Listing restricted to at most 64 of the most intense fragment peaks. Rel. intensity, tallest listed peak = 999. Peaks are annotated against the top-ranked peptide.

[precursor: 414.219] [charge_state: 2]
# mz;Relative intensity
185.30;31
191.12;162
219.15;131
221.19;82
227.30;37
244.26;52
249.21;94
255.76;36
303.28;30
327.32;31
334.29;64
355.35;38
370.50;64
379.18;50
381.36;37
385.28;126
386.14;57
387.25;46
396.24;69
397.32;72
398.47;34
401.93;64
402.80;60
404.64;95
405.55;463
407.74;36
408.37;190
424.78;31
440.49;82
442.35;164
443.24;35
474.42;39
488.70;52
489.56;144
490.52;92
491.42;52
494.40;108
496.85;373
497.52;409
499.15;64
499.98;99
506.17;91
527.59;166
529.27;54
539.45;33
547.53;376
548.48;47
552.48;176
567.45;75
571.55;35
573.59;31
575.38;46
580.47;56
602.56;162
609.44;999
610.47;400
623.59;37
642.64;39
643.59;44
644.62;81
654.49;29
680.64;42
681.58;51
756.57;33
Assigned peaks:
381.36 y3+
494.40 y4+
609.44 y5+
756.57 y6+
219.15 b2+
334.29 b3+
191.12 a2+
405.55 parent-H2O++
Proposed sequence: AFDIYAK
Posterior probability: 99%
Also possible: n/a
Intensity explained: 28%
Cleavages seen: 4 of 6
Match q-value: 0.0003
Observed mass: 826.423 Da
Order not fixed by the main ion series: Y5-K7

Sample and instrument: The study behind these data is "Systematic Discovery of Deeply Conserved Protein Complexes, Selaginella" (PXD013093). Species sampled: Selaginella moellendorffii. Experimental condition: run type: fraction series; material: green tissue; extract: native protein extract, size exclusion chromatography; fraction: SEC fraction 04. The protease used was trypsin. MS/MS acquired on Orbitrap Fusion Lumos. Fragments were measured at unit resolution, so match them within 0.5 m/z.